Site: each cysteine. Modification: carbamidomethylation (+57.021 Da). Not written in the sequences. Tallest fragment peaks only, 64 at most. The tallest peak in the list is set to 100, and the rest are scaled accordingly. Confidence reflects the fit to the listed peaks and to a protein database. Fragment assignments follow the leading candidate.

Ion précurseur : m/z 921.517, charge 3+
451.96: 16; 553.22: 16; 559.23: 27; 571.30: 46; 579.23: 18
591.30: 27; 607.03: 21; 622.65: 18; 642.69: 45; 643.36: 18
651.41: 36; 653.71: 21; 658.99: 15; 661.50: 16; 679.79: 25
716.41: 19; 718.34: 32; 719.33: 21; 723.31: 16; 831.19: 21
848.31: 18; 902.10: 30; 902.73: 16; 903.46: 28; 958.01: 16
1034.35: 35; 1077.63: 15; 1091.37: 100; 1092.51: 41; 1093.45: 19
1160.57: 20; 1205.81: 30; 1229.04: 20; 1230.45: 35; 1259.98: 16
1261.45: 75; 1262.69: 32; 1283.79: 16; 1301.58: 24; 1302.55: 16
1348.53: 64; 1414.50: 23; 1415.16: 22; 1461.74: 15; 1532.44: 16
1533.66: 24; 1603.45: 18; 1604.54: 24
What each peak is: y7 at 848.31, y8 +W at 1034.35, y9 +G at 1091.37, y11 +GL at 1261.45, y12 +S at 1348.53, y13 +L at 1461.74, y14 +A at 1532.44, y17(2+) +TVA at 902.73, b6 at 718.34, b7 +L at 831.19, b8(2+) +A at 451.96, b12 at 1230.45, b13 +A at 1301.58, b13(2+) at 651.41, b14 +L at 1414.50, b19(2+) at 958.01, b24(2+) at 1259.98, y9 iso1 at 1092.51, b13 iso1 at 1302.55
Ranking: {"NRNYAVLAGTVAALSGLGWYLLSKPK": "90%"}
Modifications: none
Theoretical neutral mass: 2761.5279 Da
Matched intensity: 48%
Cleavages seen: 12 of 25
Protein match: F1F0-ATPase inhibitor protein (Os09g0568900, A3C1N9)
Position in protein: 91-116
Order taken from the database: N1-V6, T10-A12, G16-L17, Y20-K24, P25-K26

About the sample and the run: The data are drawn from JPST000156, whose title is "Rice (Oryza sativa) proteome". Sample organism: Oryza sativa. The sample: material: undifferentiated cultured cells; extract: tryptic digest. enzyme=trypsin. The measurements were made on LTQ Orbitrap. Fragment m/z values are accurate only to about 0.5.